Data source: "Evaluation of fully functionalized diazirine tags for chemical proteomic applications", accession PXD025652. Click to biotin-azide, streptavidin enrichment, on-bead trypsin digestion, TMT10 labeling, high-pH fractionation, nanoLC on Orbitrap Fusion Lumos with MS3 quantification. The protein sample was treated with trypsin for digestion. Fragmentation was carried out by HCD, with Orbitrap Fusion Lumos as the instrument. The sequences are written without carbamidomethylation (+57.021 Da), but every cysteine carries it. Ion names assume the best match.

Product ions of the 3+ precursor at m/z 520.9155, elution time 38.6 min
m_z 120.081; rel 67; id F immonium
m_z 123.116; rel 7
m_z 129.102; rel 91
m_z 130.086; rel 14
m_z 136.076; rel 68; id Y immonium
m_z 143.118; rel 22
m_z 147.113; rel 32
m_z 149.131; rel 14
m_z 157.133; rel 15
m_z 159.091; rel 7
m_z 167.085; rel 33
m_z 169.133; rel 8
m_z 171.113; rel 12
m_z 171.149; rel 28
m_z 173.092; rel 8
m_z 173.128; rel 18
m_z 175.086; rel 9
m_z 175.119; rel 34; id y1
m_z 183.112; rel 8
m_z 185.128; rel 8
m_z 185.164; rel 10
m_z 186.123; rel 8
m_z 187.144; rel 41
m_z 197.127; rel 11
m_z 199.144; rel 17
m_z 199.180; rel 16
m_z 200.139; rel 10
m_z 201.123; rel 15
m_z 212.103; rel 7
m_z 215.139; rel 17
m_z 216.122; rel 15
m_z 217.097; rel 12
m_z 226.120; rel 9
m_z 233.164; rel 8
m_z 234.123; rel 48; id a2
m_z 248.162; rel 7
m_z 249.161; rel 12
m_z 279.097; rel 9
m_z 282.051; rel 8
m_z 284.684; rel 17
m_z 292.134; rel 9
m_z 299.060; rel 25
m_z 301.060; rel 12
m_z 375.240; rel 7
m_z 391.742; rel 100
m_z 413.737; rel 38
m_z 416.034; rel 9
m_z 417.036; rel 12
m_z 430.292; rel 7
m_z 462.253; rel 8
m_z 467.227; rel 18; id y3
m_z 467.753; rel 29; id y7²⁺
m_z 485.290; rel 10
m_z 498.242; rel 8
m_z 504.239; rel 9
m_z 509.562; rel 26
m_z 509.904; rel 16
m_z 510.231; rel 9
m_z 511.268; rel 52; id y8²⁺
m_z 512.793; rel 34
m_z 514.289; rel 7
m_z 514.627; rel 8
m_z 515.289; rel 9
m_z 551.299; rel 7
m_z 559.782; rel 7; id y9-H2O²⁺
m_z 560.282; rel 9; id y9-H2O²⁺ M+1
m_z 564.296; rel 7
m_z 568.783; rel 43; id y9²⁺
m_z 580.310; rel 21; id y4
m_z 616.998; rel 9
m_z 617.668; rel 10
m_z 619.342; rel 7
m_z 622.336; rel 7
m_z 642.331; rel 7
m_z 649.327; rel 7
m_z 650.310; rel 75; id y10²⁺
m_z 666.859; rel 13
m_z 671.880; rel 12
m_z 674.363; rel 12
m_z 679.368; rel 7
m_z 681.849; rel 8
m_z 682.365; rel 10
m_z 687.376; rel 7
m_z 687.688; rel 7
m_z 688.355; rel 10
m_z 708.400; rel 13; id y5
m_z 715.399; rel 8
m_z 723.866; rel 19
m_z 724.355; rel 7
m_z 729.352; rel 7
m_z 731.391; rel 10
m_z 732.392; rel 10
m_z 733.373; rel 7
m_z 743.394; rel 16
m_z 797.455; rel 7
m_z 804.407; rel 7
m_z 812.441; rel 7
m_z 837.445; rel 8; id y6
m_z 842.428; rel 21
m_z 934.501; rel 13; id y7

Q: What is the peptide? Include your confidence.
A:
- NFYDSPEKIYER (very strong)